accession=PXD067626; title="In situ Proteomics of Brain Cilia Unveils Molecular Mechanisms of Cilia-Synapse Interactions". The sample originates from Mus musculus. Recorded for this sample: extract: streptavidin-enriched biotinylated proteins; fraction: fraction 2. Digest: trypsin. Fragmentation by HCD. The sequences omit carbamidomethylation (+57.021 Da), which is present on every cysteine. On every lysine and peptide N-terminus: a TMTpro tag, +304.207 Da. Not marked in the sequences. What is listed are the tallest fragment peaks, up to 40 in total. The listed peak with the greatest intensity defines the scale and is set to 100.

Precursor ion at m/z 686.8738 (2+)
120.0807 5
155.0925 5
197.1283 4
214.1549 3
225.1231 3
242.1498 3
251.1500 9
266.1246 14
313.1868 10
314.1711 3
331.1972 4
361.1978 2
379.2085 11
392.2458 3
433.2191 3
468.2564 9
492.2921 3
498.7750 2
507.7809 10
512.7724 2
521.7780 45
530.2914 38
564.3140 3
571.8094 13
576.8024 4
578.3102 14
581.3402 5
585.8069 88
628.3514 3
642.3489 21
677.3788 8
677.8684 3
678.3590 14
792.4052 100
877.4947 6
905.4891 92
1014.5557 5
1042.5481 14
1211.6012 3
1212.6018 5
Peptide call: SGEVDLHQLA
Confidence: firm, 99%
PTMs: only the fixed ones | Molecular formula: C53[13C]7H98N14[15N]2O20 | Cleavages seen: 8 of 9 | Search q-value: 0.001 | Species: Mus musculus | Specificity: one end was not made by the enzyme
Fragment annotation: 331.20 [y3]; 468.26 [y4]; 581.34 [y5]; 392.25 [b1]; 578.31 [b3]; 677.38 [b4]; 792.41 [b5]; 905.49 [b6]; 1042.55 [b7]; 521.78 [b7++]; 585.81 [b8++]; 642.35 [b9++]; 313.19 [y3-H2O]; 314.17 [y3-NH3]; 564.31 [y5-NH3]; 512.77 [b7-H2O++]; 576.80 [b8-H2O++]; 877.49 [a6]; 1014.56 [a7]; 677.87 [precursor-H2O++]; 678.36 [precursor-NH3++]; 214.15 [internal QL-CO]; 242.15 [internal QL]; 251.15 [internal LH]; 266.12 [internal HQ]; 379.21 [internal LHQ]; 492.29 [internal LHQL]